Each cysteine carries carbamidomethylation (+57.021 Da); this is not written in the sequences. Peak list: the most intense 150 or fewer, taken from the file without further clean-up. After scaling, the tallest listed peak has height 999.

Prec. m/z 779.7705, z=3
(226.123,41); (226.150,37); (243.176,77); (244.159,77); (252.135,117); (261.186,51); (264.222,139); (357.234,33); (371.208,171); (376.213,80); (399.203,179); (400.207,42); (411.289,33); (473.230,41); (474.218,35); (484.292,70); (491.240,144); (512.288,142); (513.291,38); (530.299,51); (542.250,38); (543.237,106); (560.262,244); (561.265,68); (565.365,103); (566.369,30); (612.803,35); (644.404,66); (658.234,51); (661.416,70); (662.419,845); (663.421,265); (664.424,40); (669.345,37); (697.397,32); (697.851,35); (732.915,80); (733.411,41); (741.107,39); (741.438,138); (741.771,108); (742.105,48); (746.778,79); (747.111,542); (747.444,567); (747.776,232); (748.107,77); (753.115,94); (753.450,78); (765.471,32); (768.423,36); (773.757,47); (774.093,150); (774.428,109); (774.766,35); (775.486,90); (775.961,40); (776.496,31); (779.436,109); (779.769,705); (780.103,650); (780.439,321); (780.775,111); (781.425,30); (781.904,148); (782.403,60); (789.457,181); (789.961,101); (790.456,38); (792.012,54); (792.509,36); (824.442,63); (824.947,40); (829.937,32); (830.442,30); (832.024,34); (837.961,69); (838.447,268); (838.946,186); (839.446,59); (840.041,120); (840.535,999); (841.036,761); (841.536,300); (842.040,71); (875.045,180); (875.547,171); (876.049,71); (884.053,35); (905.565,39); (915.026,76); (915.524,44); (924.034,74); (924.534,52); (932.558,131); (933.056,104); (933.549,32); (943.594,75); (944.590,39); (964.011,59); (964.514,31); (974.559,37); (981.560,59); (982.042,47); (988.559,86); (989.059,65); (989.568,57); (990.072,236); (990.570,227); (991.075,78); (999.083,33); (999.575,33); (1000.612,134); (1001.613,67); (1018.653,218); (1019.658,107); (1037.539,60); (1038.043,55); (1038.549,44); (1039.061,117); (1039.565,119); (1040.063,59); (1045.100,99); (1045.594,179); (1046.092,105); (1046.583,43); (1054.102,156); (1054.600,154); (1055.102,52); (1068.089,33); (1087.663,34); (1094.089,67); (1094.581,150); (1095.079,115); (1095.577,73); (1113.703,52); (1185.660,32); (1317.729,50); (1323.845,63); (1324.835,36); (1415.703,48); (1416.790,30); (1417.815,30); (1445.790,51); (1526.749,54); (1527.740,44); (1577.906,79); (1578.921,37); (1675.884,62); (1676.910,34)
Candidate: K(+4)QDDS(ph)PPR(+6)PIIGPALPPGFIK(+4), 0.99
Chemical formula: C98[13C]6H160[2H]8N27O31P
Theoretical neutral mass: 2336.2841 Da
Mass error: +2.4 ppm
Explained intensity: 82%
Cleavages seen: 15 of 20
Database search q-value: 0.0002
Protein match: GPALPP motifs-containing protein 1 (GPALPP1, Q8IXQ4)
Protein positions: 101-121
Taxon: Homo sapiens
Precursor neutral mass: 2336.290 Da
Order not fixed by the main ion series: K1-Q2, P7-R8, P9-I10, P13-A14, P17-G18
Ions assigned: y4-NH3^2 (226.150) | b2-H2O (243.176) | b2-NH3 (244.159) | int. PPG (252.135) | b2 (261.186) | y2 (264.222) | int. PPR(+6) (357.234) | b3 (376.213) | int. PPGF (399.203) | int. PPGF+i (400.207) | y3 (411.289) | b4-H2O (473.230) | b4-NH3 (474.218) | b4 (491.240) | int. PPGFI (512.288) | int. PPGFI+i (513.291) | b5-H3PO4 (560.262) | b5-H3PO4+i (561.265) | y5 (565.365) | y5+i (566.369) | b10^2 (612.803) | b5 (658.234) | y6 (662.419) | y6+i (663.421) | y6+2i (664.424) | b11^2 (669.345) | b13-H3PO4^2 (697.397) | b12^2 (697.851) | b14-H3PO4^2 (732.915) | b14-H3PO4^2+i (733.411) | precursor-H3PO4^3 (747.111) | precursor-H3PO4^3+i (747.444) | precursor-H3PO4^3+2i (747.776) | precursor-H3PO4^3+3i (748.107) | precursor-H2O^3 (773.757) | precursor-NH3^3 (774.093) | precursor-NH3^3+i (774.428) | precursor-NH3^3+2i (774.766) | precursor^3 (779.769) | precursor^3+i (780.103) | precursor^3+2i (780.439) | precursor^3+3i (780.775) | b14^2 (781.904) | b14^2+i (782.403) | b15-H3PO4^2 (789.457) | b15-H3PO4^2+i (789.961) | b15-H3PO4^2+2i (790.456) | y15^2 (792.012) | y15^2+i (792.509) | b15-NH3^2 (829.937) | b15-NH3^2+i (830.442) | y16-NH3^2 (832.024) | b15^2 (838.447) | b15^2+i (838.946) | b15^2+2i (839.446) | y16^2 (840.535) | y16^2+i (841.036) | y16^2+2i (841.536) | y16^2+3i (842.040) | y17-H3PO4^2 (875.045) | y17-H3PO4^2+i (875.547) | y17-H3PO4^2+2i (876.049) | b18-H3PO4^2 (915.026) | b18-H3PO4^2+i (915.524) | y17^2 (924.034) | y17^2+i (924.534) | y18-H3PO4^2 (932.558) | y18-H3PO4^2+i (933.056) | y18-H3PO4^2+2i (933.549) | y9 (943.594) | y9+i (944.590) | b18^2 (964.011) | b18^2+i (964.514) | b19-H3PO4^2 (988.559) | b19-H3PO4^2+i (989.059) | b19-H3PO4^2+2i (989.568) | y19-H3PO4^2 (990.072) | y19-H3PO4^2+i (990.570) | y19-H3PO4^2+2i (991.075) | y10 (1000.612) | y10+i (1001.613) | b19^2 (1037.539) | b19^2+i (1038.043) | b19^2+2i (1038.549) | y19^2 (1039.061) | y19^2+i (1039.565) | y19^2+2i (1040.063) | b20-H3PO4^2 (1045.100) | b20-H3PO4^2+i (1045.594) | b20-H3PO4^2+2i (1046.092) | y20-H3PO4^2 (1054.102) | y20-H3PO4^2+i (1054.600) | y20-H3PO4^2+2i (1055.102) | b20^2 (1094.089) | y20-NH3^2 (1094.581) | y20-NH3^2+i (1095.079) | y20-NH3^2+2i (1095.577) | y11 (1113.703) | y13 (1323.845) | b15-H3PO4 (1577.906) | b15-H3PO4+i (1578.921) | b15 (1675.884)

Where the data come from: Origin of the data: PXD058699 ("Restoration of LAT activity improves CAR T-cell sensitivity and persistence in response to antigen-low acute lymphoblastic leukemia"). Species: Homo sapiens. Sample conditions: strain: Jurkat (CD22BBz CAR clone) co-incubated with NALM6; material: cells; time: 15 min co-incubation; extract: phosphopeptides (TiO2 and Fe-NTA enrichment); fraction: high pH fraction 6. The proteins were cleaved with trypsin. Instrument and fragmentation method: Q Exactive HF-X, HCD.